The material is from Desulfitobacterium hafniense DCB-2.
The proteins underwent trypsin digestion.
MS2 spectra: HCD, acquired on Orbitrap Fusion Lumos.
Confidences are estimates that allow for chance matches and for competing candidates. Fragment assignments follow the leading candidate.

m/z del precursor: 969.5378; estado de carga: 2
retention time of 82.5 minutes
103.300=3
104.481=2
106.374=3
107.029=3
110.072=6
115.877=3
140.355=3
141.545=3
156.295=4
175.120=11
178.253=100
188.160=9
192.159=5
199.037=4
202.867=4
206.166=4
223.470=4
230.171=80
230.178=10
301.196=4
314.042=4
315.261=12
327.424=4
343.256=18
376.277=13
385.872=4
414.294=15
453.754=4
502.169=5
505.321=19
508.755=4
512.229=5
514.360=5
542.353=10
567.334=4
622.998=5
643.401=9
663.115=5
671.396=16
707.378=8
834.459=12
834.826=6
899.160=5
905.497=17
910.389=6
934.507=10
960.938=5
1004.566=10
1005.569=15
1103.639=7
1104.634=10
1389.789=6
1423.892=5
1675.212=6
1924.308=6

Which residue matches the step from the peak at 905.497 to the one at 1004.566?
With a residue mass of 99.068, valine (V) matches the gap of 99.069.

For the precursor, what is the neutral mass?
Mass (neutral) 1937.061 Da, computed as (m/z − 1.00728) × 2.

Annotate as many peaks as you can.
376.28 → y1+ +K[+229.1629]
505.32 → y2+ +E
707.38 → y4+ +SD
934.51 → y6+ +VQ
343.26 → b1+ +[+229.1629]-L
414.29 → b2+ +A
542.35 → b3+ +Q
671.40 → b4+ +E
834.46 → b5+ +Y
905.50 → b6+ +A
1004.57 → b7+ +V
1103.64 → b8+ +V
315.26 → a1+
514.36 → a3+
643.40 → a4+
230.17 → whole tag

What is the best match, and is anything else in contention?
[+229.1629]-LAQEYAVVQSDEK[+229.1629]
ID confidence: 0.99

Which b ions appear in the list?
b1, b2, b3, b4, b5, b6, b7 and b8.